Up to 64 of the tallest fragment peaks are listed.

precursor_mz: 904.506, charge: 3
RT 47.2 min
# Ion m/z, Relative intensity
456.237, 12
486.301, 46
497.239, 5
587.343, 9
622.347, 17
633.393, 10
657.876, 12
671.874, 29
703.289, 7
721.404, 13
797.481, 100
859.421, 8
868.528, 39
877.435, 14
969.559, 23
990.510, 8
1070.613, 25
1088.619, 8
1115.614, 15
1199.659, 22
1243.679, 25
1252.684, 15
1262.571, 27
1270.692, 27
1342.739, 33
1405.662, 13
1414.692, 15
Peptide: NPQLSFSKIVEVVAETTAPLTPIEK
Match confidence: 0.90
Share of listed intensity explained: 73%
Bonds covered: 10 of 24
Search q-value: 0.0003
Ion assignments: {"y7+": 797.481, "y4+": 486.301, "y8+": 868.528, "b12+": 1342.739, "b12++": 671.874, "y12+": 1270.692, "y10+": 1070.613, "b11+": 1243.679, "y9+": 969.559, "y11+": 1199.659, "b11++": 622.347, "y12-H2O+": 1252.684, "b13++": 721.404, "y5+": 587.343}

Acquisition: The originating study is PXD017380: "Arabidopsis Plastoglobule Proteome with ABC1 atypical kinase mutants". Derived from Arabidopsis thaliana. Protein cleavage by trypsin. Instrument = Q Exactive.